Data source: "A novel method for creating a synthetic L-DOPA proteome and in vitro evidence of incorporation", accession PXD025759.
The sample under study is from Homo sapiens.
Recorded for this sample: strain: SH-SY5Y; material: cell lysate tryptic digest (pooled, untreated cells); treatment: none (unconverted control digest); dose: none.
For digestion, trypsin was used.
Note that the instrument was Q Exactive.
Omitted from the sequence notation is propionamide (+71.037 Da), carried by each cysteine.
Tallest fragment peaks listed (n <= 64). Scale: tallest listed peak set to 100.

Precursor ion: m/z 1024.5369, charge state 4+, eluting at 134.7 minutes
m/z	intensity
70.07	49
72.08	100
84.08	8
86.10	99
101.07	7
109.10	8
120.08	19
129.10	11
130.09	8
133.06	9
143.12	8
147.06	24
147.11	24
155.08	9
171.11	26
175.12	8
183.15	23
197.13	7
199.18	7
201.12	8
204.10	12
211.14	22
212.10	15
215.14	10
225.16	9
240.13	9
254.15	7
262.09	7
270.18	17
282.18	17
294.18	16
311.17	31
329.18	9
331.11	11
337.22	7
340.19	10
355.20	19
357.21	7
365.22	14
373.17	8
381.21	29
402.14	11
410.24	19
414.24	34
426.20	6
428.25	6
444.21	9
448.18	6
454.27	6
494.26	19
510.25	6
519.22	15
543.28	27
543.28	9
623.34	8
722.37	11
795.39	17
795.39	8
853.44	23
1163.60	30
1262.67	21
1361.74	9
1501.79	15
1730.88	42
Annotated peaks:
* 147.11 = y1 +K
* 294.18 = y2 +F
* 381.21 = y3 +S
* 510.25 = y4 +E
* 623.34 = y5 +L
* 795.39 = y7 +GD
* 1730.88 = y16
* 171.11 = b2 +VA
* 270.18 = b3 +V
* 357.21 = b4 +S
* 428.25 = b5 +A
* 543.28 = b6 +D
* 853.44 = b9 +PNV
* 1163.60 = b12 +PNV
* 1262.67 = b13 +V
* 1361.74 = b14 +V
* 129.10 = y1-H2O
* 130.09 = y1-NH3
* 410.24 = b5-H2O
* 1501.79 = b16-H2O
* 143.12 = a2
* 155.08 = int. PG
* 183.15 = int. PL-CO
* 197.13 = int. VP
* 201.12 = int. VT
* 211.14 = int. PL
* 212.10 = int. PN
* 215.14 = int. LT
* 262.09 = int. CS
* 311.17 = int. PNV
* 329.18 = int. AVSA
* 340.19 = int. PLE
* 365.22 = int. PGPL
* 373.17 = int. VSAD
* 426.20 = int. DPNV
* 448.18 = int. VCSS
* 494.26 = int. PGPLE
* 70.07 = Imm-P
* 72.08 = Imm-V
* 84.08 = Imm-K-NH3
* 86.10 = Imm-L/I
* 120.08 = Imm-F
Rank 1: VAVSADPNVPNVVVTGLTLVCSSAPGPLELDLTGDLESFK (0.90)
Modifications: only the fixed ones
Elemental formula: C181H296N44O61S
Monoisotopic mass: 4094.1133 Da
Intensity explained: 77%
Backbone bonds with an ion: 16 of 39
Source protein: Rho GDP-dissociation inhibitor 1 (ARHGDIA, P52565)
Position in protein: 59-98
Residues the ladder does not order: V1-A2, P7-V9, P10-V12, T15-A24, P25-T33, G34-D35